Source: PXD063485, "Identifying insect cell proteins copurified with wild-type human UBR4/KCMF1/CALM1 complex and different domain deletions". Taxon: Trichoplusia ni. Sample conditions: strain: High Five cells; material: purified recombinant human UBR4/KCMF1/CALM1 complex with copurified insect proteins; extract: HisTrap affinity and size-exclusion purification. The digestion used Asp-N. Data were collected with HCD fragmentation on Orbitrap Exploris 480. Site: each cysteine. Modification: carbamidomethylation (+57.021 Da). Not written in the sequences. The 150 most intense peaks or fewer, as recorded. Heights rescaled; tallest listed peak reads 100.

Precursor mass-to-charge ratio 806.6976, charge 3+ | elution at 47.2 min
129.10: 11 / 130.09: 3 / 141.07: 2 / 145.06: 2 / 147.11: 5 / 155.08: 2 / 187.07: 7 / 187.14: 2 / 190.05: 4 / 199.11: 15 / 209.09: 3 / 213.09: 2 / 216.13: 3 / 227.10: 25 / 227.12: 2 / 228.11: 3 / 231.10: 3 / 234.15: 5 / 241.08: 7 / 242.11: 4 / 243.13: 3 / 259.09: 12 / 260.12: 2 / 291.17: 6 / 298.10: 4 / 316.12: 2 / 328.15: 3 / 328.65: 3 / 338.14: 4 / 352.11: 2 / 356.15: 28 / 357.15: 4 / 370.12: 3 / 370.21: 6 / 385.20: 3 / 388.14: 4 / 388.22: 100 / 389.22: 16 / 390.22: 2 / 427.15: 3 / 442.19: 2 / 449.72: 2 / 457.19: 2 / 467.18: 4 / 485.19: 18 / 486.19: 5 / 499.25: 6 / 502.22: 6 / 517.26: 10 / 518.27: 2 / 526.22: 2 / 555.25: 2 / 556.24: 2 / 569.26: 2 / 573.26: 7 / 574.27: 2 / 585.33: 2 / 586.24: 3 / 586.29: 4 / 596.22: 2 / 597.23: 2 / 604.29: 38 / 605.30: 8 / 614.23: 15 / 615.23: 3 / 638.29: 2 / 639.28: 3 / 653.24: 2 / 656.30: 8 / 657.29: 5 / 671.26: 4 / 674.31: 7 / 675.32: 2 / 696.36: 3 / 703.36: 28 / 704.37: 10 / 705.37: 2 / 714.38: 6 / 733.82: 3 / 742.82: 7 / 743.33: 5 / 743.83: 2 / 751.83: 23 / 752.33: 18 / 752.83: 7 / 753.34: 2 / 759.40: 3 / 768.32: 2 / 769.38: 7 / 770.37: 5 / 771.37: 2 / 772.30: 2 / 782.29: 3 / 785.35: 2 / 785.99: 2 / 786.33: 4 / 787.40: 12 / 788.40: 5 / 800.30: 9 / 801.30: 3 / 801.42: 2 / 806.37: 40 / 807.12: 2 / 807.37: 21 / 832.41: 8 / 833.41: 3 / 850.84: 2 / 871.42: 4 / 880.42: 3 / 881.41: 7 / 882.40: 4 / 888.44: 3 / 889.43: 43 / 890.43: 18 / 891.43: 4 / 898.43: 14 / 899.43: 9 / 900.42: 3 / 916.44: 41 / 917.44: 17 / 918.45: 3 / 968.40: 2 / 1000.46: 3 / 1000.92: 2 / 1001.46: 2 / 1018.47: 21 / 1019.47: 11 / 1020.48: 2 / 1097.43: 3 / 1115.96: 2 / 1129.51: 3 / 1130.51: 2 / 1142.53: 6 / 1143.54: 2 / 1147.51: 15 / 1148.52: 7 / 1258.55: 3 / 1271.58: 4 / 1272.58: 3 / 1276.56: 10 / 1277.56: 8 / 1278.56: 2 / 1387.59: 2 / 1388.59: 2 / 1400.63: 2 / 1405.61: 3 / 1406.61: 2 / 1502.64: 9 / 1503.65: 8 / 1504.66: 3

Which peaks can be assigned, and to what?
147.11 (y1) | 234.15 (y2) | 291.17 (y3) | 388.22 (y4) | 517.26 (y5) | 604.29 (y6) | 703.36 (y7) | 832.41 (y8) | 889.43 (y9) | 1018.47 (y10) | 1147.51 (y11) | 1276.56 (y12) | 1405.61 (y13) | 1502.64 (y14) | 751.83 (y14^2) | 502.22 (b5) | 573.26 (b6) | 674.31 (b7) | 787.40 (b8) | 916.44 (b9) | 1142.53 (b11) | 1271.58 (b12) | 1400.63 (b13) | 129.10 (y1-H2O) | 130.09 (y1-NH3) | 216.13 (y2-H2O) | 370.21 (y4-H2O) | 499.25 (y5-H2O) | 586.29 (y6-H2O) | 871.42 (y9-H2O) | 1000.46 (y10-H2O) | 1129.51 (y11-H2O) | 1258.55 (y12-H2O) | 1387.59 (y13-H2O) | 742.82 (y14-H2O^2) | 555.25 (b6-H2O) | 556.24 (b6-NH3) | 656.30 (b7-H2O) | 657.29 (b7-NH3) | 328.65 (b7-H2O^2) | 769.38 (b8-H2O) | 770.37 (b8-NH3) | 385.20 (b8-H2O^2) | 898.43 (b9-H2O) | 449.72 (b9-H2O^2) | 759.40 (a8) | 888.44 (a9) | 145.06 (internal-GS) | 155.08 (internal-PG) | 187.07 (internal-EG) | 199.11 (internal-EP-CO) | 209.09 (internal-EP-H2O) | 227.10 (internal-EP) | 231.10 (internal-EE-CO) | 241.08 (internal-EE-H2O) | 242.11 (internal-PGS) | 243.13 (internal-LE) | 259.09 (internal-EE) | 298.10 (internal-EEG-H2O) | 316.12 (internal-EEG) | 338.14 (internal-EPE-H2O) | 356.15 (internal-EPE) | 370.12 (internal-EEE-H2O) | 388.14 (internal-EEE) | 485.19 (internal-EPEE) | 614.23 (internal-PEEEE) | 671.26 (internal-PEEEEG) | 228.11 (internal-EP iso1) | 357.15 (internal-EPE iso1) | 389.22 (y4 iso1) | 390.22 (y4 iso2) | 486.19 (internal-EPEE iso1) | 518.27 (y5 iso1) | 574.27 (b6 iso1) | 605.30 (y6 iso1) | 615.23 (internal-PEEEE iso1) | 675.32 (b7 iso1) | 704.37 (y7 iso1) | 705.37 (y7 iso2) | 743.33 (y14-H2O^2 iso1) | 743.83 (y14-H2O^2 iso2) | 752.33 (y14^2 iso1) | 752.83 (y14^2 iso2) | 771.37 (b8-NH3 iso1) | 788.40 (b8 iso1) | 833.41 (y8 iso1) | 890.43 (y9 iso1) | 891.43 (y9 iso2) | 899.43 (b9-H2O iso1) | 917.44 (b9 iso1) | 918.45 (b9 iso2) | 1001.46 (y10-H2O iso1) | 1019.47 (y10 iso1) | 1020.48 (y10 iso2) | 1130.51 (y11-H2O iso1) | 1143.54 (b11 iso1) | 1148.52 (y11 iso1) | 1272.58 (b12 iso1) | 1277.56 (y12 iso1) | 1278.56 (y12 iso2) | 1388.59 (y13-H2O iso1) | 1406.61 (y13 iso1) | 1503.65 (y14 iso1) | 1504.66 (y14 iso2)

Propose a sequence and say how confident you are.
1) DSKGNATLEPEEEEGEVSEPGSK | almost certain

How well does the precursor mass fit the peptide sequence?
That is an error of -0.3 ppm, since the calculated m/z is 806.6979.